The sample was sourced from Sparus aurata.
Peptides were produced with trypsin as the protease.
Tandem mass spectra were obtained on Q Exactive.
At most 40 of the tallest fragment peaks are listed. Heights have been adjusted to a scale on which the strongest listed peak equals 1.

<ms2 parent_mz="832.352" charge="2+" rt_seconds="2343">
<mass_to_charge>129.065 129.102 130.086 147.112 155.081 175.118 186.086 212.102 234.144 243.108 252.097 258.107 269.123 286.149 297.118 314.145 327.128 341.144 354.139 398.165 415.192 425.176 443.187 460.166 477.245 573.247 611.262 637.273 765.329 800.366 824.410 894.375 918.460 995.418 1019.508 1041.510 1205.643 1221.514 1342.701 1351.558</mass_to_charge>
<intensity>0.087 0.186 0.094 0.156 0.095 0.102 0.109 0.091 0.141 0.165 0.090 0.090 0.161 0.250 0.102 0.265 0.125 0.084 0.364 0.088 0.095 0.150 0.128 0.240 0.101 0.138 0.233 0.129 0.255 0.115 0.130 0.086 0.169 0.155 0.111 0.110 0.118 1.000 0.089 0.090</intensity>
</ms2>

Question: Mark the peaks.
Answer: 147.11 -> y1 +K | 234.14 -> y2 +S | 477.25 -> y4 +GW | 637.27 -> y5 +C[Carbamidomethyl] | 765.33 -> y7 +GA | 894.38 -> y8 +E | 995.42 -> y9 +T | 1221.51 -> y11 +PE | 611.26 -> y11++ | 186.09 -> b3 +GGA | 243.11 -> b4 +G | 314.15 -> b5 +A | 443.19 -> b6 +E | 129.10 -> y1-H2O | 130.09 -> y1-NH3 | 425.18 -> b6-H2O | 286.15 -> a5 | 415.19 -> a6 | 129.07 -> internal GA | 258.11 -> internal GAE

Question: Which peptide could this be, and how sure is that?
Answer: GGAGAEPETEGAC[Carbamidomethyl]GWSK
Assignment confidence: confident

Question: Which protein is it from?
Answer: Protein deacetylase HDAC6 (hdac6, A0A671XG12), residues 956 to 972.

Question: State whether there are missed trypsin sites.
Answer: No missed cleavages.